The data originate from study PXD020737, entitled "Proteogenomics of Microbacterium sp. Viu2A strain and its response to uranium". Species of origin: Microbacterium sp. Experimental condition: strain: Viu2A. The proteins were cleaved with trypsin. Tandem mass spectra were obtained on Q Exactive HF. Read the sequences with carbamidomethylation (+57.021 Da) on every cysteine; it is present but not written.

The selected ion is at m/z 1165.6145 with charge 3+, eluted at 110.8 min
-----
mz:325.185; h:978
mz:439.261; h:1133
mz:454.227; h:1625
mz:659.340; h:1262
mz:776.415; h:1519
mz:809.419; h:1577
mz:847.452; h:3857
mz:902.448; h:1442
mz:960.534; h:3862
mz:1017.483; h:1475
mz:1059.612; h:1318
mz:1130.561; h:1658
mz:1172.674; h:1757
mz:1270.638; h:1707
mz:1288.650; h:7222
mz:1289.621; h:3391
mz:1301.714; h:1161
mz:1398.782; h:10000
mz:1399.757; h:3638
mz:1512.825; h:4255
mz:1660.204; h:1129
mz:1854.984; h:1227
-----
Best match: KTGSGEVTAADISAPAGVEIQNPELVIATLNETAK
Certainty: 90%
Intensity explained: 79%
Cleavages seen: 13 of 34
Precursor neutral mass: 3493.822 Da
Order not fixed by the main ion series: K1-V7, T8-A10, S13-A14, P15-Q21, T29-K35
Assigned peaks:
-----
mz:325.185; h:978; annotation:internal PAGV
mz:439.261; h:1133; annotation:?
mz:454.227; h:1625; annotation:internal NPEL
mz:659.340; h:1262; annotation:b7+
mz:776.415; h:1519; annotation:y7+
mz:809.419; h:1577; annotation:?
mz:847.452; h:3857; annotation:y8+
mz:902.448; h:1442; annotation:b10+
mz:960.534; h:3862; annotation:y9+
mz:1017.483; h:1475; annotation:b11+
mz:1059.612; h:1318; annotation:y10+
mz:1130.561; h:1658; annotation:b12+
mz:1172.674; h:1757; annotation:y11+
mz:1270.638; h:1707; annotation:b14-H2O+
mz:1288.650; h:7222; annotation:b14+
mz:1289.621; h:3391; annotation:?
mz:1301.714; h:1161; annotation:y12+
mz:1398.782; h:10000; annotation:y13+
mz:1399.757; h:3638; annotation:?
mz:1512.825; h:4255; annotation:y14+
mz:1660.204; h:1129; annotation:?
mz:1854.984; h:1227; annotation:?
-----